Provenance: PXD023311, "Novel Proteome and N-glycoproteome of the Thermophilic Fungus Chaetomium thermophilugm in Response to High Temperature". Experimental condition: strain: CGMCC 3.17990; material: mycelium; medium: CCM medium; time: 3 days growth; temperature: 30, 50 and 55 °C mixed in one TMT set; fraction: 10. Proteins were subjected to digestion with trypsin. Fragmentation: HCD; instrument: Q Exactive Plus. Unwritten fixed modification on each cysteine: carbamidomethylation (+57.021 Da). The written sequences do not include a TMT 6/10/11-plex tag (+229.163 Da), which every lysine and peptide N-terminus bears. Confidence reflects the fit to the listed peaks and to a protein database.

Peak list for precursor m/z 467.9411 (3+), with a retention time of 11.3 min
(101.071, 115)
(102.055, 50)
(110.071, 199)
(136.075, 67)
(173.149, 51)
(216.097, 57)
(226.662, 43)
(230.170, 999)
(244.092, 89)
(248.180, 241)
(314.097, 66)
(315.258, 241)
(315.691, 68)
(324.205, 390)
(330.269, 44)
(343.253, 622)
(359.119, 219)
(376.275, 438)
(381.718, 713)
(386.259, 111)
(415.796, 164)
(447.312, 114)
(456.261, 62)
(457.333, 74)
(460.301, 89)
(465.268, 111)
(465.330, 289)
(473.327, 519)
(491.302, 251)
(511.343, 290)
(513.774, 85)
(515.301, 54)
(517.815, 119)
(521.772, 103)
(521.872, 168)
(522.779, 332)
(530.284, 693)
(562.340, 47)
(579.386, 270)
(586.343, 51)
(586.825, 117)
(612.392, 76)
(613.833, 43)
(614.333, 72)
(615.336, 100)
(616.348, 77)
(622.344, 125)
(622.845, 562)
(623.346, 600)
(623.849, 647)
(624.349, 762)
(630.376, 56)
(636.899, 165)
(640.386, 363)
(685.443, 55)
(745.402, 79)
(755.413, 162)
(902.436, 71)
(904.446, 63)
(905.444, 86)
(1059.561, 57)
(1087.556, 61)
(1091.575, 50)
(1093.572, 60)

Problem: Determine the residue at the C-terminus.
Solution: Lysine (K).

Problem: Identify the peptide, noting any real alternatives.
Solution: LPAEDRDK
Certainty: very strong

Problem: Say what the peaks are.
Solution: 102.055: Imm-E, 230.170: whole tag, 315.258: a1, 315.691: y3-NH3^2, 324.205: y3^2, 343.253: b1, 376.275: y1, 381.718: y4^2, 456.261: b6^2, 491.302: y2, 511.343: b3, 513.774: b7^2, 521.772: y7-NH3^2, 530.284: y7^2, 612.392: a4, 630.376: y3-NH3, 640.386: b4, 745.402: y4-NH3, 755.413: b5, 1059.561: y7

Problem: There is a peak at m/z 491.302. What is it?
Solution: m/z 491.302 corresponds to y2, i.e. the last 2 residues (DK), charge 1+.

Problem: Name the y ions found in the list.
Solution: y1, y2, y3, y4 and y7.